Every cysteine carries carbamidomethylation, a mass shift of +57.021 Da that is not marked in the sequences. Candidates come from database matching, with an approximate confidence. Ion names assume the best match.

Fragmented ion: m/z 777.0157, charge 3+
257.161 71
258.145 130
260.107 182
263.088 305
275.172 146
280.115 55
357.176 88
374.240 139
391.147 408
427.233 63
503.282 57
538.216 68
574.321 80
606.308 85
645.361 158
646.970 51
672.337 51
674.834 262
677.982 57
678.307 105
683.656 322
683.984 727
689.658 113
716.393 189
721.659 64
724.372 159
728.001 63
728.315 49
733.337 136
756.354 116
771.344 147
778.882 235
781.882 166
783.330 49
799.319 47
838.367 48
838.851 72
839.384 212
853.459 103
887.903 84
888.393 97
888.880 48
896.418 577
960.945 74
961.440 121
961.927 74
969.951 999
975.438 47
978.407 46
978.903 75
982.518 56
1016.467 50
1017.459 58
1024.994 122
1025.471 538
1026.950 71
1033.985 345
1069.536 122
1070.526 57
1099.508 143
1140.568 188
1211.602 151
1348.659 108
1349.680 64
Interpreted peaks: {"y2 +QK": 275.172, "y3 +V": 374.240, "y4 +E": 503.282, "y5 +A": 574.321, "y6 +A": 645.361, "y7 +A": 716.393, "y8 +H": 853.459, "y8++": 427.233, "y10 +SE": 1069.536, "y11 +A": 1140.568, "y12 +A": 1211.602, "y12++": 606.308, "y13 +H": 1348.659, "y13++": 674.834, "y14++ +V": 724.372, "y15++ +D": 781.882, "y17++ +ND": 896.418, "y18++ +F": 969.951, "y18+++": 646.970, "y19++ +Q": 1033.985, "y19+++": 689.658, "y20++ +M": 1099.508, "y20+++": 733.337, "b2 +MM": 263.088, "b3 +Q": 391.147, "b4 +F": 538.216, "b18++": 978.407, "y2-H2O": 257.161, "y2-NH3": 258.145, "y17-NH3++": 887.903, "y18-H2O++": 960.945, "y18-NH3++": 961.440, "y19-NH3++": 1025.471, "p-NH3+++": 771.344, "int(MQ)": 260.107, "int(EVQ)": 357.176, "b18++ 13C": 978.903}
Putative peptide: MMQFNDDVHAASEHAAAEVQK (confidence 99%)
Modified residues: none
Formula: C97H149N29O34S2
Precursor error: -0.4 ppm
Share of listed intensity explained: 70%
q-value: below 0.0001
Source protein: Endonuclease MutS2 (mutS2, Q1D4Q8)
Residues the ladder does not order: N5-D6, S12-E13, Q20-K21

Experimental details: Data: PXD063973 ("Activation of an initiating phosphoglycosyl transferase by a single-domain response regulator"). The sample was sourced from Myxococcus xanthus DK 1622. The sample: strain: DK1622 background; material: cells. The digestion used trypsin. How were the spectra acquired? On Orbitrap Exploris 480, using HCD.